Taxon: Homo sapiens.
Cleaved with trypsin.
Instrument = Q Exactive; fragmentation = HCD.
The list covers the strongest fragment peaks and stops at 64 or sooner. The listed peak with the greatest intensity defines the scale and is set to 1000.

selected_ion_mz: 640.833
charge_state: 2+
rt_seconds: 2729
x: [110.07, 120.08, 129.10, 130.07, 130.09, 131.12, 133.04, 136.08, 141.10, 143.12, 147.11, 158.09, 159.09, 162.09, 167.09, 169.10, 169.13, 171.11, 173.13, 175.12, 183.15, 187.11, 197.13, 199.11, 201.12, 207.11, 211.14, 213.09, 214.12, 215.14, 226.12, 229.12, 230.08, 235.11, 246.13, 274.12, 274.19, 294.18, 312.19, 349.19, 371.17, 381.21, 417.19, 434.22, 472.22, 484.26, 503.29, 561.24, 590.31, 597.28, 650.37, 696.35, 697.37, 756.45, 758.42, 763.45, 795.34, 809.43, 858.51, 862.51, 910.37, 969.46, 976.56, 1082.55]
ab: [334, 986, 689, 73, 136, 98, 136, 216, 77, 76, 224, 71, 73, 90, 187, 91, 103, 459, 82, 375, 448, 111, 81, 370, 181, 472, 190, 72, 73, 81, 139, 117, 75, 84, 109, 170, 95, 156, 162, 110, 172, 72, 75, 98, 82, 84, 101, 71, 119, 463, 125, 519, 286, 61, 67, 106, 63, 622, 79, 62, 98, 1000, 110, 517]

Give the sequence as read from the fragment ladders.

The neutral mass is 1279.651 Da for the 2+ precursor at m/z 640.833.

y series, C-terminal end first, starting from the mass of water plus a proton (19.018):
y1 175.12: +156.10 = R
y2 274.19: +99.07 = V
y3 434.22: +160.03 = C(+57.02)
y4 597.28: +163.06 = Y
y5 696.35: +99.07 = V
y6 809.43: +113.08 = L/I
y7 969.46: +160.03 = C(+57.02)
y8 1082.55: +113.09 = L/I
Interval from the last y ion to the full peptide (MH+): 198.11 = a gap, perhaps P + T

Reading from the N-terminal end, the b series starts at a proton (1.007):
b2 199.11: +198.10 = a gap, perhaps P + T
b3 312.19: +113.08 = L/I

Together the steps give [198.10 Da]LC[Carbamidomethyl]LVYC[Carbamidomethyl]VR, with each open stretch written as its mass. Any L could be I.

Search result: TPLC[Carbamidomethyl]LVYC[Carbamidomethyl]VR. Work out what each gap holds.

Gap 198.10 -> TP (198.100)
Whole peptide: calculated 1279.642 Da, measured 1279.651.

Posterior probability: 90%
Annotated peaks: imm C(cam) at 133.04 | imm Y at 136.08 | y1-NH3 at 158.09 | a2 at 171.11 | y1 at 175.12 | internal PL-CO at 183.15 | b2 at 199.11 | internal PL at 211.14 | internal LC[Carbamidomethyl]-CO at 246.13 | internal LC[Carbamidomethyl] at 274.12 | y2 at 274.19 | b3-H2O at 294.18 | b3 at 312.19 | internal PLC[Carbamidomethyl] at 371.17 | y3-NH3 at 417.19 | y3 at 434.22 | internal PLC[Carbamidomethyl]L at 484.26 | y9²⁺ at 590.31 | y4 at 597.28 | y5 at 696.35 | y6 at 809.43 | y7 at 969.46 | y8 at 1082.55